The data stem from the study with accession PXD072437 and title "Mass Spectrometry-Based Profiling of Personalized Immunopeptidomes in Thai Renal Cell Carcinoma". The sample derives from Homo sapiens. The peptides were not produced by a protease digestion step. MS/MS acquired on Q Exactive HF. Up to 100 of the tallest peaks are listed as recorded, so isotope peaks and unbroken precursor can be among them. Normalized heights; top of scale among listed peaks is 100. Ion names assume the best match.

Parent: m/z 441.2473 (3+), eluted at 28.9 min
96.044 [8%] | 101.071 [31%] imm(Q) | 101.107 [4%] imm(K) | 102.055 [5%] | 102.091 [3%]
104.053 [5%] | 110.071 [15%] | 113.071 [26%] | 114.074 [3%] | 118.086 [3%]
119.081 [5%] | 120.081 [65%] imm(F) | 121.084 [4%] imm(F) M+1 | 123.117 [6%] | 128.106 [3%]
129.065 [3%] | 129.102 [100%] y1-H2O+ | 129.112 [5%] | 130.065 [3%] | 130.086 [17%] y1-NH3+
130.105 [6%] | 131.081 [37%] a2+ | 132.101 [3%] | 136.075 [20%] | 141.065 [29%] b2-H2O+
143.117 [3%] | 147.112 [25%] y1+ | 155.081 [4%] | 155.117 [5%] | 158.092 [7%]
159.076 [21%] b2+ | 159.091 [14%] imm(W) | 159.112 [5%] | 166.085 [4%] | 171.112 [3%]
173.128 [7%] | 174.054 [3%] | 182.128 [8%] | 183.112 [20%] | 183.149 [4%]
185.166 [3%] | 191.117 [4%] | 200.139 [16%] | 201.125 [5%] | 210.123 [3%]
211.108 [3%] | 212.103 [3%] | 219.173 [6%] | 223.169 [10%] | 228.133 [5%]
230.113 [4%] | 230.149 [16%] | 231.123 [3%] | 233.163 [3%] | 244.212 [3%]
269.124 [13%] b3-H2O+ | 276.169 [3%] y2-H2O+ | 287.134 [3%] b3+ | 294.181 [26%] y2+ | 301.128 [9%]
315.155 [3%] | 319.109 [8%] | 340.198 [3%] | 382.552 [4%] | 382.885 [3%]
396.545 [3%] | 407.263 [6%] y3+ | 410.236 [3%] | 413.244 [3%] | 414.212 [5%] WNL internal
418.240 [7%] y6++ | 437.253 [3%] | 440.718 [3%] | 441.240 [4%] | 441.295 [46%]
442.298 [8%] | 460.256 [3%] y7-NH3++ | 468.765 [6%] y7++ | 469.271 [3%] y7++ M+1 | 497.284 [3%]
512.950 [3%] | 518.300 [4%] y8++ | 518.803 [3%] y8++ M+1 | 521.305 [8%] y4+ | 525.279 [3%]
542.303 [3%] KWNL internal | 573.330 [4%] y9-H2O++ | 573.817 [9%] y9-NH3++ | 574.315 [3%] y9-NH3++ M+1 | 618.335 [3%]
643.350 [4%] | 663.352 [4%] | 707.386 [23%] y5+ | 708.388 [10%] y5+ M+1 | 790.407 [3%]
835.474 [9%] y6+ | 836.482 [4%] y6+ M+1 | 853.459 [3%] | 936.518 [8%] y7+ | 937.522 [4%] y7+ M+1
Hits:
1. GTQVTKWNLFK, probability 0.99
Modifications: none
Formula: C62H96N16O16
Mass error: +0.8 ppm
Matched intensity: 56%
Residues the ladder does not order: G1-T2